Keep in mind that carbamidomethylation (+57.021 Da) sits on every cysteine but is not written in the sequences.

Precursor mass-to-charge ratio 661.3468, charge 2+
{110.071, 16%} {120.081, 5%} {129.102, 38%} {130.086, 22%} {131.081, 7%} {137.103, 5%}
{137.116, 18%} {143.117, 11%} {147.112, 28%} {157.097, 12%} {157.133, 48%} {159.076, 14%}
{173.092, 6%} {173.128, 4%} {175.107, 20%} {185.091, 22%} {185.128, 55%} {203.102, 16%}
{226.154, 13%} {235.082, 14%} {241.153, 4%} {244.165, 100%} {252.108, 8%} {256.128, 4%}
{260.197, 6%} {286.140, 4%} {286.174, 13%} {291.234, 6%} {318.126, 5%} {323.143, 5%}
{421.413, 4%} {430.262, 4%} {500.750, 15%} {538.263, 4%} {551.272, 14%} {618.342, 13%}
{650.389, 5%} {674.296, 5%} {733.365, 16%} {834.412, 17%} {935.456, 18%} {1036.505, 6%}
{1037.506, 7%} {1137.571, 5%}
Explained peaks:
147.112  y1
244.165  y2
430.262  y4
618.342  y6
733.365  y7
834.412  y8
935.456  y9
1036.505  y10
1137.571  y11
185.128  b2
286.174  b3
129.102  y1-18
130.086  y1-17
226.154  y2-18
157.133  a2
173.092  internal AT
175.107  internal TT-28
185.091  internal TT-18
203.102  internal TT
318.126  internal TTD
1037.506  y10 13C
Best candidate: LATTTTDTSSVPK
Certainty: secure, 99%
Modifications: none | Chemical formula: C55H96N14O23 | Precursor error: +1.3 ppm | From protein: PR domain zinc finger protein 15 (PRDM15, P57071) | Taxon: Homo sapiens | Observed mass: 1320.679 Da | Order not shown by the fragments: L1-A2, T8-S9, S10-V11

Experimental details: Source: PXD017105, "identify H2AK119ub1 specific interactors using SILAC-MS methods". The sample derives from Homo sapiens. Sample conditions: strain: HEK293T; material: nuclear extract pull-down; extract: mononucleosome pull-down, in-gel digest; bait: H2AK119ub1 mononucleosome and unmodified H2A mononucleosome mixed. Digestion enzyme: trypsin. The peptide ions were fragmented by HCD; the mass spectrometer was Q Exactive.